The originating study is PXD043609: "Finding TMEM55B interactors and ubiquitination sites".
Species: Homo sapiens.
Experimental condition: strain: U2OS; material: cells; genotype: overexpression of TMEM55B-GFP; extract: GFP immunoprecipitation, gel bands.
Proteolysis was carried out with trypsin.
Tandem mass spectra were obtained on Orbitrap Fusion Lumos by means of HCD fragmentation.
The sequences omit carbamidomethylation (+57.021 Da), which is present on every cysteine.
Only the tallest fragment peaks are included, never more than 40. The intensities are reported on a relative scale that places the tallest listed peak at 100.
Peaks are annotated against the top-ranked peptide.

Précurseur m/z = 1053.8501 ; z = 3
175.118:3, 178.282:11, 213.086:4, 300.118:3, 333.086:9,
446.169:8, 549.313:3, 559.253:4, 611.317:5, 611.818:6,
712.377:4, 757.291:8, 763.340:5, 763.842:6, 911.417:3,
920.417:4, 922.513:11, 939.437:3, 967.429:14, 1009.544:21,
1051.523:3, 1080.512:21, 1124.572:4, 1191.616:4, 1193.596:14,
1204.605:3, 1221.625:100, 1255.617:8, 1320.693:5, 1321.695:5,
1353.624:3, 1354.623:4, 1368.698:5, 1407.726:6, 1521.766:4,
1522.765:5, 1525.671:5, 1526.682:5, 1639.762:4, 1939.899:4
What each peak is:
175.118  y1 +R
549.313  y4 +NFI
712.377  y5 +Y
922.513  y7 +PL
1009.544  y8 +S
1124.572  y9 +D
1221.625  y10 +P
611.317  y10^2
1320.693  y11 +V
1407.726  y12 +S
1521.766  y13 +N
757.291  b7
967.429  b9 +PI
1080.512  b10 +I
1193.596  b11 +L
1353.624  b12 +C
1525.671  b14 +GD
763.340  b14^2
920.417  b17^2 +LNS
1204.605  y10-NH3
911.417  b17-H2O^2
1354.623  b25-NH3^2
939.437  a9
213.086  internal-PD
300.118  internal-PDS
333.086  internal-CGD
446.169  internal-LCGD
611.818  y10^2 13C
763.842  b14^2 13C
1321.695  y11 13C
1522.765  y13 13C
1526.682  b14 13C
Matches:
1. LSDGSHCPIILCGDLNSVPDSPLYNFIR [99%]
Monoisotopic mass: 3158.5165 Da
Matched intensity: 88%
Observed mass: 3158.528 Da